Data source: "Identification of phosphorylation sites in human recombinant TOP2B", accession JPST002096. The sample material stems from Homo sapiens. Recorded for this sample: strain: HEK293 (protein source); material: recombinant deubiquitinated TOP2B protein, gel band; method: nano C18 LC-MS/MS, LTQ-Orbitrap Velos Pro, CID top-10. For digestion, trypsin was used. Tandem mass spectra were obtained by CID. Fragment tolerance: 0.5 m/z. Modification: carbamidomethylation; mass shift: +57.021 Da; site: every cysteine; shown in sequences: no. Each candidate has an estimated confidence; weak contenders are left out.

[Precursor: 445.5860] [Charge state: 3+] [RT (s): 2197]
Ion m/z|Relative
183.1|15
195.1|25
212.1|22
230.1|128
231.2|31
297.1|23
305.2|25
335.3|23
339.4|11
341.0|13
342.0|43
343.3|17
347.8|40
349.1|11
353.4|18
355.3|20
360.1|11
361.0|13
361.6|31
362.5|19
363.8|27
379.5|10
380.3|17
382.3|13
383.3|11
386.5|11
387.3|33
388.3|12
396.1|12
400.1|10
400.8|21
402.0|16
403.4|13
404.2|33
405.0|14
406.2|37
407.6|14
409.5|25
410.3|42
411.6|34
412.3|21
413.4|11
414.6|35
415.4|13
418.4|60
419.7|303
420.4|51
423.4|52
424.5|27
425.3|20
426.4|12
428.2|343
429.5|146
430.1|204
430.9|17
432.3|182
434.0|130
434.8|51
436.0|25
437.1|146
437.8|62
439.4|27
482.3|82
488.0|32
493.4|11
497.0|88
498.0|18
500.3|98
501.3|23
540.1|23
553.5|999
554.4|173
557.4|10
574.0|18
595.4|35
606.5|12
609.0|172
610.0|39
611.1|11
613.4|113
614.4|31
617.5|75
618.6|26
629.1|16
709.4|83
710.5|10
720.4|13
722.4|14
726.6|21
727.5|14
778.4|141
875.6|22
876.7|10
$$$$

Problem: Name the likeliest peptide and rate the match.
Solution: TQLEHILLRPD, probability 0.99

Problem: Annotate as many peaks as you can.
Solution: b2-18 212.1, b2 230.1, b5^2 305.2, b6^2 361.6, y3 387.3, b7^2 418.4, y7^2 432.3, y4-18 482.3, y8^2 497.0, y4 500.3, y4 iso1 501.3, y9^2 553.5, y5 613.4, y5 iso1 614.4, y10^2 617.5, y6-17 709.4, y6-17 iso1 710.5, y6 726.6

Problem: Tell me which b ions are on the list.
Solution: b2, b5, b6 and b7.